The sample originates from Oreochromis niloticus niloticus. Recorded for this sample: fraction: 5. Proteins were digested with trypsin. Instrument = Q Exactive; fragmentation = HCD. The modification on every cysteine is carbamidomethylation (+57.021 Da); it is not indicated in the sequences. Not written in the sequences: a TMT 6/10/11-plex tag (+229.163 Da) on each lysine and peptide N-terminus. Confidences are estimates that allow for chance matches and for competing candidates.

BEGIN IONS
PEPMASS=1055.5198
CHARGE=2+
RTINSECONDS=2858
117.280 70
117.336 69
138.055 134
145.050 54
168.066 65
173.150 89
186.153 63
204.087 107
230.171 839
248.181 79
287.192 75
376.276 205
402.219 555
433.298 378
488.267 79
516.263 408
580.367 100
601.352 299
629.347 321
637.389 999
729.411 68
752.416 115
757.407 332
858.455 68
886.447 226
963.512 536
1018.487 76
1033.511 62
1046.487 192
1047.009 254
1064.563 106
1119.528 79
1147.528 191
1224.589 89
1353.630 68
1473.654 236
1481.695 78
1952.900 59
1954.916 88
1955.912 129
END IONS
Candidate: GDNIQECTPNDGFGK
ID confidence: almost certain, 99%
Chemical formula: C83[13C]8H142N22[15N]2O31S
Mass error: +2.3 ppm
Protein match: Fibrinogen gamma chain (FGG, I3JVB3)
Position in protein: 25-39
Organism: Oreochromis niloticus
Observed mass: 2109.025 Da
Order taken from the database: P9-N10
Explained peaks: 230.171 = cleaved tag; 287.192 = b1; 376.276 = y1; 402.219 = b2; 433.298 = y2; 488.267 = a3; 516.263 = b3; 580.367 = y3; 601.352 = a4; 629.347 = b4; 637.389 = y4; 729.411 = a5; 752.416 = y5; 757.407 = b5; 858.455 = a6; 886.447 = b6; 963.512 = y7; 1018.487 = a7; 1046.487 = b7; 1047.009 = precursor-NH3²⁺; 1064.563 = y8; 1119.528 = a8; 1147.528 = b8; 1224.589 = y9; 1353.630 = y10; 1473.654 = b11; 1481.695 = y11